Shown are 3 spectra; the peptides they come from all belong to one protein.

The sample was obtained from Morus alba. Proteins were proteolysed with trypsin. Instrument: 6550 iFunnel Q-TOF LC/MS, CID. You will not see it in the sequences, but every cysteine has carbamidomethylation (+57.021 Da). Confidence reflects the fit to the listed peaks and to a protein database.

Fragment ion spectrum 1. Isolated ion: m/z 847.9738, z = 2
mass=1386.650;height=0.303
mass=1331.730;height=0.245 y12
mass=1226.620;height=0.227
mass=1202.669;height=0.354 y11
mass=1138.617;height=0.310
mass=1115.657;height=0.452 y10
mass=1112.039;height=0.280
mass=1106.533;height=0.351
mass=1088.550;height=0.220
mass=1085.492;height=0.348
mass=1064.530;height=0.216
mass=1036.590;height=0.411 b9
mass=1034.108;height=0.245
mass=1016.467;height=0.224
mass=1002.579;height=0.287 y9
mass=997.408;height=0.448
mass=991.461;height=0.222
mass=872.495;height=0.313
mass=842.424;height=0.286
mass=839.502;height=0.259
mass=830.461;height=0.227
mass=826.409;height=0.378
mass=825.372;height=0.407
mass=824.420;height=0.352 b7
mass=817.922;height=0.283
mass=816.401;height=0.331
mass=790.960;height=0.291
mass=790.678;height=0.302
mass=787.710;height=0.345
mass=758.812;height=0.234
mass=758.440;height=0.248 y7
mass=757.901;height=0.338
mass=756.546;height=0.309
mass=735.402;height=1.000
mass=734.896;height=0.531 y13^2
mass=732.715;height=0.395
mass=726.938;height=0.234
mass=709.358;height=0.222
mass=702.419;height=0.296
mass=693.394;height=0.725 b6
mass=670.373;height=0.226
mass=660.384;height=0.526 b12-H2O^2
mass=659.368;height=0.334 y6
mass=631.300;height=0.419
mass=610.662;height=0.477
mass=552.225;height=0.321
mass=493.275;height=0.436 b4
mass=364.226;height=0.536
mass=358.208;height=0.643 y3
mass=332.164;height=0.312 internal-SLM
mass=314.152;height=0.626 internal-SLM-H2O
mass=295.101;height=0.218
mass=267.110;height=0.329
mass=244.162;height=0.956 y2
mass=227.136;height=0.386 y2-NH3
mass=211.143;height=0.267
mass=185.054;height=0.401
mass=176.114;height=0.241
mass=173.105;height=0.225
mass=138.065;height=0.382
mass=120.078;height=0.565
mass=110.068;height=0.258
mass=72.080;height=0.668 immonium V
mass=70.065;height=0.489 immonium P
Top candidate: LLHESLMLVTSLNPK
Match confidence: good, 90%

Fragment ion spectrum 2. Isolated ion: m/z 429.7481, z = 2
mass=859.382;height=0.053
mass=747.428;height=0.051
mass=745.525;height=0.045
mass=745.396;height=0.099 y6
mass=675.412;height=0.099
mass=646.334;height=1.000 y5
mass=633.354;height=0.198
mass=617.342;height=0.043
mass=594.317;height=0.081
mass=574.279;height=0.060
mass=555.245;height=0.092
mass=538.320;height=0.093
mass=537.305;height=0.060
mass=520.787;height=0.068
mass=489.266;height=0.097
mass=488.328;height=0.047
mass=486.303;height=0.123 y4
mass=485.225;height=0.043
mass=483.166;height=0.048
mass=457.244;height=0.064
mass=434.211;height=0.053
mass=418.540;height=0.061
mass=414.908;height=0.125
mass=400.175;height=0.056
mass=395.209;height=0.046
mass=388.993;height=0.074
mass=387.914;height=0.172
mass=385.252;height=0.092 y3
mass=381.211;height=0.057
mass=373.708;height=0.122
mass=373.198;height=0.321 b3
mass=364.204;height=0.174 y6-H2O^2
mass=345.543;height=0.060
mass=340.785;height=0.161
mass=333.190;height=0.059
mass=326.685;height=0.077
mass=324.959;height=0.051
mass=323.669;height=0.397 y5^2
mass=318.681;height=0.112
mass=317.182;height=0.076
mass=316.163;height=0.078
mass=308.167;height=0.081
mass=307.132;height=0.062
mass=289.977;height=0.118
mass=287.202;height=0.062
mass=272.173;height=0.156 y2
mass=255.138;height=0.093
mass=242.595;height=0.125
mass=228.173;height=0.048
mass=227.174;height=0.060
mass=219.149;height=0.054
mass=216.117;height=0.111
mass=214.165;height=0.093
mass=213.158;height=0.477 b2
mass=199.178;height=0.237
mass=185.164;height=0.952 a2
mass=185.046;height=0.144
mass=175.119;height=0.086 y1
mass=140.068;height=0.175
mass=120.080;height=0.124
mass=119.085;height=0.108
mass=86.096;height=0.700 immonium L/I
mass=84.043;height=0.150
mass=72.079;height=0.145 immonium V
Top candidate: IVCTLPR
Match confidence: firm, 99%

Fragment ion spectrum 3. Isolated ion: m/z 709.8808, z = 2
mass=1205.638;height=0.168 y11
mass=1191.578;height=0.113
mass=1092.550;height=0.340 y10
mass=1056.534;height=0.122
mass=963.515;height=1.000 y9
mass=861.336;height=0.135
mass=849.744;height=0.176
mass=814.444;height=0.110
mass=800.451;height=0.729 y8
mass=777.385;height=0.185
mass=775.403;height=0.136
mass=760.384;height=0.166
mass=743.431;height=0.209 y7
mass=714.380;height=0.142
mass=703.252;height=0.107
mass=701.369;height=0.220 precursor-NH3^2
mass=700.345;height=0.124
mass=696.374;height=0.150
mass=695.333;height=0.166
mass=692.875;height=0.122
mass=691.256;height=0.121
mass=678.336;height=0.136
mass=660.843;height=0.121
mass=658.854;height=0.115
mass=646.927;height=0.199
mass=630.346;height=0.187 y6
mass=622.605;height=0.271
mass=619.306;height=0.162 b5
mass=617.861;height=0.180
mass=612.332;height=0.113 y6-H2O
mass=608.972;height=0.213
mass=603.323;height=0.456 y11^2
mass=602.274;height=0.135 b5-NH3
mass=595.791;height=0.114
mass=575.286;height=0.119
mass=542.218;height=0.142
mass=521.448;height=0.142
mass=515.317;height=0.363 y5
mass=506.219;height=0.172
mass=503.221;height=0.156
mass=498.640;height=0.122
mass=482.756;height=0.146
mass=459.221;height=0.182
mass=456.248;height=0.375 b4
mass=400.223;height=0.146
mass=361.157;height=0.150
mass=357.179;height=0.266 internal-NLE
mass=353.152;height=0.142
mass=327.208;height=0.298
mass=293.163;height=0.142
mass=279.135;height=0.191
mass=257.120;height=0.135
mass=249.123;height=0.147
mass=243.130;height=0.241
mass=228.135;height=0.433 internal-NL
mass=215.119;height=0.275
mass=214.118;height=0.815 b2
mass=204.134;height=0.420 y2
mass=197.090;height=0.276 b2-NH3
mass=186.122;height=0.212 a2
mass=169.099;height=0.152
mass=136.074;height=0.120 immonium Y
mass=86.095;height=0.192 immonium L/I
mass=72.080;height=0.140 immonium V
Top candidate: VNLEYGLDPTIGK
Match confidence: firm, 99%

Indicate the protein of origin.
fumarate hydratase (L484_007482, W9RTY2, Morus notabilis).

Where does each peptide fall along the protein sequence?
VNLEYGLDPTIGK (90-102), IVCTLPR (245-251), LLHESLMLVTSLNPK (431-445).

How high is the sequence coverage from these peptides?
7%, that is 35 of 494 residues.